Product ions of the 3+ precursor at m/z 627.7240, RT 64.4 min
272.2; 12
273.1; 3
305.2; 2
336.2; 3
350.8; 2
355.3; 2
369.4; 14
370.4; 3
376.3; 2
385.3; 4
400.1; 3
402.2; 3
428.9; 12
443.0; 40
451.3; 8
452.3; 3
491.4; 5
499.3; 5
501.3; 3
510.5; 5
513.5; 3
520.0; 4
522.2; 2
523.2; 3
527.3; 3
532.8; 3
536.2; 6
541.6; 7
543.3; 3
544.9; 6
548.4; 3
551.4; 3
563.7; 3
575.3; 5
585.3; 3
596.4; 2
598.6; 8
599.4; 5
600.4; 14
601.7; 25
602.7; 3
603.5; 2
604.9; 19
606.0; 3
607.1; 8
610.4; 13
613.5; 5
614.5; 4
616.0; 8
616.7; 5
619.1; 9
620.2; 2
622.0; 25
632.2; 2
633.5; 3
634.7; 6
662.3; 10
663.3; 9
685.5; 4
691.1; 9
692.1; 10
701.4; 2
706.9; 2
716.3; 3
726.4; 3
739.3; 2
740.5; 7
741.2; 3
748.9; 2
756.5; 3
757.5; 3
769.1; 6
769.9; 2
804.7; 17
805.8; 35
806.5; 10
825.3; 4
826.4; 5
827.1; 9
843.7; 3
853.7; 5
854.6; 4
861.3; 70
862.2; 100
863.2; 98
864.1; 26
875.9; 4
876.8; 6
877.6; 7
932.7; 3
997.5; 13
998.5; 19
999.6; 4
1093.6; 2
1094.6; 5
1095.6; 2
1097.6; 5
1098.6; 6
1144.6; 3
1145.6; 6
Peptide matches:
1. (tmtpro)-K(tmtpro)FPGSAALVGAVR, very strong
Elemental formula: C74[13C]14H147N19[15N]4O21
Precursor error: +0.5 ppm
Backbone bonds with an ion: 7 of 12
Taxon: Homo sapiens
Order taken from the database: P3-S5, A7-L8, G10-A11, V12-R13
Annotated peaks:
- b2^2, 443.0
- precursor-H2O^3, 622.0
- b11^2, 804.7
- b1^2, 369.4
- y11, 997.5
- b8^2, 691.1
- y7, 685.5
- y5, 501.3
- y12, 1144.6
- y8, 756.5
- y4, 402.2

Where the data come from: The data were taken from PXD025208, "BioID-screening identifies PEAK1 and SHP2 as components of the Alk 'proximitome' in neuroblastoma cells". The sample derives from Homo sapiens. Conditions of this sample: strain: neuroblastoma cell line expressing inducible ALK-BirA*; material: cells; extract: streptavidin pull-down of biotinylated proteins. Enzymatic digestion was performed using trypsin. MS2 spectra: CID, acquired on Orbitrap Fusion Lumos. Low-resolution MS/MS; allow 0.5 m/z on fragment masses.